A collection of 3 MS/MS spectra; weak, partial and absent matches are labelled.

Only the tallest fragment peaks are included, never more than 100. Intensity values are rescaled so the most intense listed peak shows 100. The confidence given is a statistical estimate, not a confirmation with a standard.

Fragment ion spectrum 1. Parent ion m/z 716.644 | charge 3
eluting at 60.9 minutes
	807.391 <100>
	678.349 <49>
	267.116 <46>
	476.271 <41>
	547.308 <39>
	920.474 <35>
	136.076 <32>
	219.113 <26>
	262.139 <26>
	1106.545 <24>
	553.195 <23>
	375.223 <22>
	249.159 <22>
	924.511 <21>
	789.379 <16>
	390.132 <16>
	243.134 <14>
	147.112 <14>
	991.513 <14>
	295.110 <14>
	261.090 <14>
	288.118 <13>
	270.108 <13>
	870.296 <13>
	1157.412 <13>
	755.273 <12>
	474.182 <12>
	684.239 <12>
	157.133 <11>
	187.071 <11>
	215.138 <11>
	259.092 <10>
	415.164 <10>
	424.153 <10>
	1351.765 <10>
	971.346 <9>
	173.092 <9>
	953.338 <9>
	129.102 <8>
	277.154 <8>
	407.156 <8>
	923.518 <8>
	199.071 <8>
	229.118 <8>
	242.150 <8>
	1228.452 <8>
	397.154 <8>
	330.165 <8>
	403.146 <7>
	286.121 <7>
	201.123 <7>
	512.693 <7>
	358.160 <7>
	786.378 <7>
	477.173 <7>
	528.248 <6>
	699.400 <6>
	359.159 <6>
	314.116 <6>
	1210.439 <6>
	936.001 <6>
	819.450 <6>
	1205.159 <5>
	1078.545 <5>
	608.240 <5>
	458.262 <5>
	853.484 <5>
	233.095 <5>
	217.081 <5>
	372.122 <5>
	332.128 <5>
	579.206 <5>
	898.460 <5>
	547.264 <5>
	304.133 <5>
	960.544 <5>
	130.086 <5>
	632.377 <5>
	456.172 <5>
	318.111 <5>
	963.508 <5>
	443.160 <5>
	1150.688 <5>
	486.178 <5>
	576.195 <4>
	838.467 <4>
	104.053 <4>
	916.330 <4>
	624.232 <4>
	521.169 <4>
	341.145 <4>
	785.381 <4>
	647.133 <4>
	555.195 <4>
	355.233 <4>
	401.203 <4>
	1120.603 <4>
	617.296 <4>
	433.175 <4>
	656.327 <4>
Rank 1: YMEEMADTADAIEMATLDK [0.99]
Modified residues: none
Backbone bonds with an ion: 17 of 18
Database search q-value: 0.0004
Stretches of unproven order: Y1-M2
Marked peaks: 104.05 (imm(M)) | 129.10 (y1-18) | 130.09 (y1-17) | 136.08 (imm(Y)) | 147.11 (y1) | 173.09 (internal-TA) | 187.07 (internal-AD) | 199.07 (internal-DT-18) | 201.12 (internal-LD-28) | 215.14 (internal-TL) | 217.08 (internal-DT) | 229.12 (internal-LD) | 233.10 (internal-ME-28) | 243.13 (internal-IE) | 259.09 (internal-EE) | 261.09 (internal-ME) | 262.14 (y2) | 267.12 (a2) | 270.11 (internal-ADT-18) | 286.12 (internal-MAT-18) | 288.12 (internal-ADT) | 295.11 (b2) | 304.13 (internal-MAT) | 314.12 (internal-EMA-18) | 318.11 (internal-MAD) | 330.17 (internal-TLD) | 332.13 (internal-EMA) | 372.12 (internal-MEE-18) | 375.22 (y3) | 390.13 (internal-MEE) | 401.20 (internal-ATLD) | 403.15 (internal-DTAD) | 424.15 (b3) | 433.18 (internal-EMAT) | 458.26 (y4-18) | 476.27 (y4) | 521.17 (internal-MEEM) | 547.31 (y5) | 553.20 (b4) | 678.35 (y6) | 684.24 (b5) | 755.27 (b6) | 789.38 (y7-18) | 807.39 (y7) | 870.30 (b7) | 920.47 (y8) | 953.34 (b8-18) | 971.35 (b8) | 991.51 (y9) | 1106.55 (y10) | 1157.41 (b10) | 1210.44 (b11-18) | 1228.45 (b11)

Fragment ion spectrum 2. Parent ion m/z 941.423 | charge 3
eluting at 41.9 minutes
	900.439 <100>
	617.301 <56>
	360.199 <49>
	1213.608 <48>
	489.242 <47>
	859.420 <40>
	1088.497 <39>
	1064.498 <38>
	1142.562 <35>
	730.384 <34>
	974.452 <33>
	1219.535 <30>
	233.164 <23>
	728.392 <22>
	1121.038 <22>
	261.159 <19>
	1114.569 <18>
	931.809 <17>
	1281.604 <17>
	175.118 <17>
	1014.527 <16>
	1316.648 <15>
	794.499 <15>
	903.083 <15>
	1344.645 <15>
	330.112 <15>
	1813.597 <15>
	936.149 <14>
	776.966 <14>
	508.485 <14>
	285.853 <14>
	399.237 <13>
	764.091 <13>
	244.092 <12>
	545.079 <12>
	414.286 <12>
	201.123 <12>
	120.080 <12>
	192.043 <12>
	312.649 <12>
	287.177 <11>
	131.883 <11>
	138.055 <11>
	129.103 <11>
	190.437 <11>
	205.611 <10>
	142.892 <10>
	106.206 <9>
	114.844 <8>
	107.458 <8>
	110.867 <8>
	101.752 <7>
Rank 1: ELRETVGDLEAM(+15.99)NEMNDELQENAR [0.70] or ELRETVGDLEAMNEM(+15.99)NDELQENAR [0.30]
Marked peaks (top candidate): 175.12 (y1) | 201.12 (internal-TV) | 244.09 (internal-NE) | 360.20 (y3) | 399.24 (b3) | 489.24 (y4) | 617.30 (y5) | 728.39 (b6) | 730.38 (y6) | 859.42 (y7) | 900.44 (b8) | 974.45 (y8) | 1088.50 (y9) | 1114.57 (a10) | 1142.56 (b10) | 1213.61 (b11) | 1219.54 (y10)

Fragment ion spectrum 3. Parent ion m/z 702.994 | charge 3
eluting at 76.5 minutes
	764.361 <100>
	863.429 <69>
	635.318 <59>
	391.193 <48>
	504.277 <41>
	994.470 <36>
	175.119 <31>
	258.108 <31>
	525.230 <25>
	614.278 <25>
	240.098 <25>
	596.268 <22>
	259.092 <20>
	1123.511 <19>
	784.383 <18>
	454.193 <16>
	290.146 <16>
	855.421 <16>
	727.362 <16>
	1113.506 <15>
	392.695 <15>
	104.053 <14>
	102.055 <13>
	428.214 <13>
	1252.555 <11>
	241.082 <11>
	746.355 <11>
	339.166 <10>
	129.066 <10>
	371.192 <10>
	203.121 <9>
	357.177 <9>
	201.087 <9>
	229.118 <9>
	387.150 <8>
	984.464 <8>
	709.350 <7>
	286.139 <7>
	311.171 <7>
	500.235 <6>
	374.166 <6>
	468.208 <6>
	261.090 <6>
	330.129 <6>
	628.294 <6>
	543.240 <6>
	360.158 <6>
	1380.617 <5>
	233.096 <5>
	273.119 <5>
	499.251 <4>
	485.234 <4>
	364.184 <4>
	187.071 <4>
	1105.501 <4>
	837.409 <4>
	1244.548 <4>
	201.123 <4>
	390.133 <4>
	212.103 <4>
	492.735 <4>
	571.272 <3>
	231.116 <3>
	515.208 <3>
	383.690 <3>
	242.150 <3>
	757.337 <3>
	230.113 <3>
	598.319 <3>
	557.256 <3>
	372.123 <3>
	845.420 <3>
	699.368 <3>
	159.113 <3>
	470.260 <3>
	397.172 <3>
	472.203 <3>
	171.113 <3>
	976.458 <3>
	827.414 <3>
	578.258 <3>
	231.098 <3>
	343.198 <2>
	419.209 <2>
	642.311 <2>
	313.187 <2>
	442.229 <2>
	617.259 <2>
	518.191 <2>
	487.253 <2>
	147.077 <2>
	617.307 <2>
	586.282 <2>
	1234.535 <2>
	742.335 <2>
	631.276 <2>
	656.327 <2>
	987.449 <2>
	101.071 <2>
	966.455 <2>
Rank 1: EQVDAALGAEEMVEMLTDR [0.99]
Modified residues: none
Backbone bonds with an ion: 17 of 18
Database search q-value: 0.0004
Stretches of unproven order: E1-Q2
Marked peaks: 101.07 (imm(Q)) | 102.06 (a1) | 104.05 (imm(M)) | 129.07 (internal-GA) | 171.11 (internal-LG) | 175.12 (y1) | 187.07 (internal-DA) | 201.09 (internal-AE) | 201.12 (internal-VE-28) | 203.12 (internal-MV-28) | 229.12 (internal-VE) | 230.11 (a2) | 231.10 (internal-EE-28) | 231.12 (internal-MV) | 233.10 (internal-EM-28) | 240.10 (b2-18) | 241.08 (b2-17) | 242.15 (internal-ALG) | 258.11 (b2) | 259.09 (internal-EE) | 261.09 (internal-EM) | 273.12 (y2-17) | 286.14 (internal-VDA) | 290.15 (y2) | 313.19 (internal-AALG) | 330.13 (internal-AEE) | 339.17 (b3-18) | 357.18 (b3) | 360.16 (internal-EMV) | 371.19 (internal-DAAL) | 372.12 (internal-EEM-18) | 374.17 (y3-17) | 387.15 (internal-GAEE) | 390.13 (internal-EEM) | 391.19 (y3) | 454.19 (b4-18) | 472.20 (b4) | 487.25 (y4-17) | 504.28 (y4) | 525.23 (b5-18) | 543.24 (b5) | 586.28 (a6) | 596.27 (b6-18) | 614.28 (b6) | 617.31 (y5-18) | 635.32 (y5) | 699.37 (a7) | 709.35 (b7-18) | 727.36 (b7) | 746.36 (y6-18) | 764.36 (y6) | 784.38 (b8) | 837.41 (b9-18) | 845.42 (y7-18) | 855.42 (b9) | 863.43 (y7) | 966.46 (b10-18) | 976.46 (y8-18) | 984.46 (b10) | 994.47 (y8) | 1105.50 (y9-18) | 1113.51 (b11) | 1123.51 (y9) | 1234.54 (y10-18) | 1244.55 (b12) | 1252.56 (y10) | 1380.62 (y12)

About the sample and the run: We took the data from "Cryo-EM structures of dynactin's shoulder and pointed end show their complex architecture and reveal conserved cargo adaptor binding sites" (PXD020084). Sampled organism(s): Homo sapiens. Purified dynactin crosslinked with BS3, acetone precipitated, reduced, alkylated, Lys-C/trypsin digested; crosslinks enriched by SCX or peptide SEC fractionation; nanoLC on 50 cm EASY-Spray column, Orbitrap Fusion Lumos data-dependent acquisition. The sample: run type: fraction series; material: purified dynactin complex from brain; treatment: BS3 crosslinking; dose: 1.5 mM BS3; time: 2 hours crosslinking at 4 °C; extract: peptide size exclusion crosslink enrichment; fraction: SEC fraction 10. Proteins were cut into peptides with trypsin. The experiment used Orbitrap Fusion Lumos as its mass spectrometer.